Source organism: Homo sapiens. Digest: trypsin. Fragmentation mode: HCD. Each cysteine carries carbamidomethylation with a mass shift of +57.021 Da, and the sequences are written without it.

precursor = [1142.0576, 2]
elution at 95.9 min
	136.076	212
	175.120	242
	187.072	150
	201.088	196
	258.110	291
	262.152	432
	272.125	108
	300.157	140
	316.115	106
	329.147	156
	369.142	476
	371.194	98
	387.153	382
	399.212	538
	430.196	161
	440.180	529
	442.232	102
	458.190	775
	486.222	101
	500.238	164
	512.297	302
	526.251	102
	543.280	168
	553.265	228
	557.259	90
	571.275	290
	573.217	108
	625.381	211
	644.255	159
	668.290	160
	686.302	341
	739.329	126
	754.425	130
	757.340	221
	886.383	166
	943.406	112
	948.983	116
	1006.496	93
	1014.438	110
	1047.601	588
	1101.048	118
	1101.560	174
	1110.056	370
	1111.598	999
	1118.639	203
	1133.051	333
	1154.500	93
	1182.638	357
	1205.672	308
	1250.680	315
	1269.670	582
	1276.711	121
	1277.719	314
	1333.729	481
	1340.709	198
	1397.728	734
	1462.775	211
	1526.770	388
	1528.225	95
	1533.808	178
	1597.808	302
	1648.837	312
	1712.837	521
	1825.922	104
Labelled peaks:
- 1111.598: y9
- 458.190: b5
- 1397.728: y13
- 1047.601: y9-64
- 1269.670: y11
- 399.212: y3
- 440.180: b5-18
- 1712.837: y16
- 1333.729: y13-64
- 369.142: b4-18
- 262.152: y2
- 1526.770: y14
- 387.153: b4
- 1110.056: precursor-64^2+
- 1182.638: y10
- 686.302: b7
- 1133.051: precursor-18^2+
- 1648.837: y16-64
- 1205.672: y11-64
- 512.297: y4
- 1597.808: y15
- 258.110: internal AAD
- 571.275: b6
- 175.120: y1
- 553.265: b6-18
- 757.340: b8
- 1462.775: y14-64
- 625.381: y5
- 1118.639: y10-64
- 1340.709: y12
- 201.088: b2
- 1533.808: y15-64
- 543.280: a6
- 886.383: b9
- 430.196: a5
- 668.290: b7-18
- 329.147: internal AADA
- 187.072: internal AD
- 300.157: internal DAI
- 754.425: y6
- 739.329: b8-18
- 1276.711: y12-64
- 948.983: y18^2+
- 943.406: b10
- 1014.438: b11
- 272.125: b3
- 316.115: internal DAE
- 1825.922: y17
- 371.194: internal ADAI
- 1006.496: y19^2+
- 1154.500: b13-18
Ranking:
* EAADAIDAEGASAPLM[Oxidation]ELLHSR (confidence 99%)
Chemical formula: C95H155N27O36S | Calculated mass: 2282.0849 Da | Share of listed intensity explained: 88% | Cleavages seen: 18 of 21 | Protein match: Junction plakoglobin (JUP, P14923) | Protein's organism: Homo sapiens | Precursor neutral mass: 2282.101 Da | Residues whose order the peaks leave open: E1-A2, P14-M16